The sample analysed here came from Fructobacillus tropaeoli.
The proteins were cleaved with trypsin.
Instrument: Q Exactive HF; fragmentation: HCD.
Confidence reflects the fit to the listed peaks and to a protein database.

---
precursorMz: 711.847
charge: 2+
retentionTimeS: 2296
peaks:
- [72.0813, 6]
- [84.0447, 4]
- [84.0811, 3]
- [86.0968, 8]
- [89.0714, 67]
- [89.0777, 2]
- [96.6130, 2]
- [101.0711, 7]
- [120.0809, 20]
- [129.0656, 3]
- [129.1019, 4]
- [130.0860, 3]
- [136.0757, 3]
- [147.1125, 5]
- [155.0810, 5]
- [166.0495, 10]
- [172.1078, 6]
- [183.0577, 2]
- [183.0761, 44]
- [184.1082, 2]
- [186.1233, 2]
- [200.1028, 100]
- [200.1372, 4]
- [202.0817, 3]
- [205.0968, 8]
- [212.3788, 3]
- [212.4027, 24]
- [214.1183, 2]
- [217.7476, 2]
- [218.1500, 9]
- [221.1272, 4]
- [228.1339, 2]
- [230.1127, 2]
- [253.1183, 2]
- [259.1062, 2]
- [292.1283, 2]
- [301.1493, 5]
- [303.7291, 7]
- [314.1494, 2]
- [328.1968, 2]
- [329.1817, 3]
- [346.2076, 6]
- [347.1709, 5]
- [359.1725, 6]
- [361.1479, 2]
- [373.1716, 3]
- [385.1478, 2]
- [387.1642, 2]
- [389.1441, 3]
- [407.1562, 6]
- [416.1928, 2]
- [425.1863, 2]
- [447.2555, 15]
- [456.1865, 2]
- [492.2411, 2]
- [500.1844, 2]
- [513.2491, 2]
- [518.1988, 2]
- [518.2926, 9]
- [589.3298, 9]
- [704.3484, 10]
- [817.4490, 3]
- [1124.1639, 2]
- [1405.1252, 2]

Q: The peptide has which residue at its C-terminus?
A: The residue is lysine (K).

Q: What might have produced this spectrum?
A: AQFGSDLDAATQAK (confidence 99%)

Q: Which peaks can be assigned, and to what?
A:
b_2+ 200.10
b_2-NH3+ 183.08
F immonium 120.08
y_4+ 447.26
y_6+ 589.33
y_2+ 218.15
y_5+ 518.29
L/I immonium 86.10
FG internal 205.10
Q immonium 101.07
a_2+ 172.11
y_3+ 346.21
FGSD internal 407.16
y_1+ 147.11
b_3+ 347.17
ATQ internal 301.15
y_1-H2O+ 129.10
Q-NH3 immonium 84.04
y_2-H2O+ 200.14
y_3-NH3+ 329.18
K-NH3 immonium 84.08
GSDL internal 373.17
y_1-NH3+ 130.09
y_3-H2O+ 328.20
b_4-NH3+ 387.16
FGS internal 292.13
TQ internal 230.11

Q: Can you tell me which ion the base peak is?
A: The ion at m/z 200.1028 is b_2+, corresponding to the first 2 residues (AQ), charge 1+.

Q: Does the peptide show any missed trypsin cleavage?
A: The peptide contains none.

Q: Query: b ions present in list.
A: b2 and b3.

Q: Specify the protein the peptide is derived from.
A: ATP synthase subunit alpha (atpA, A0A3F3HG85), residues 396 to 409.